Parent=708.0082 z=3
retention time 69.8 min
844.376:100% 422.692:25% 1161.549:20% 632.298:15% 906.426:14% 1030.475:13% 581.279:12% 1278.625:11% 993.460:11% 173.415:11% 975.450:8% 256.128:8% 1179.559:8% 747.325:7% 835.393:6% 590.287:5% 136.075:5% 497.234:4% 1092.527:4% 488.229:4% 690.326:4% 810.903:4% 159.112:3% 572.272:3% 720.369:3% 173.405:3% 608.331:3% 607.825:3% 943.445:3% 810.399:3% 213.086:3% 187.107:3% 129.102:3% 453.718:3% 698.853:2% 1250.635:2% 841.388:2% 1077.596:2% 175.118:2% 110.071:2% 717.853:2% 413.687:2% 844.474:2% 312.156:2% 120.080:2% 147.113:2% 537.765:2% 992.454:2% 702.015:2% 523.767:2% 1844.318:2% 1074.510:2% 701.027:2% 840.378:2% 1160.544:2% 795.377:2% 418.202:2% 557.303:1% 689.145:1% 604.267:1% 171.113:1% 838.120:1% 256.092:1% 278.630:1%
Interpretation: ALRTDYN[Deamidated]ASVSVPDSSGPER
Posterior probability: 99%
Monoisotopic mass: 2120.9974 Da
Bond coverage: 11 of 19
Source protein: Heterogeneous nuclear ribonucleoprotein K (HNRNPK, P61978)
Residues whose order the peaks leave open: A1-D5, S15-E19
Ions assigned:
136.075  imm. Y
159.112  internal SV-CO
175.118  y1
187.107  internal SV
213.086  internal PD
312.156  internal VPD
413.687  y8-H2O++
418.202  b7++
422.692  y8++
453.718  b8++
488.229  b9-H2O++
497.234  b9++
537.765  b10-H2O++
557.303  b5
581.279  b11-H2O++
590.287  b11++
632.298  y6
720.369  b6
747.325  y7
835.393  b7
844.376  y8
906.426  b8
943.445  y9
975.450  b9-H2O
993.460  b9
1030.475  y10
1074.510  b10-H2O
1092.527  b10
1161.549  b11-H2O
1179.559  b11
1250.635  a12
1278.625  b12

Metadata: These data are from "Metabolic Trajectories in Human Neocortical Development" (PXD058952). Source organism: Homo sapiens. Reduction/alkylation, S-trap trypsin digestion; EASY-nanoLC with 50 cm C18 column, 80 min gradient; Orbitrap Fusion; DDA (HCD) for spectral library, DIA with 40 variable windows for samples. Digestion protease: trypsin. Fragmentation: HCD; instrument: Orbitrap Fusion.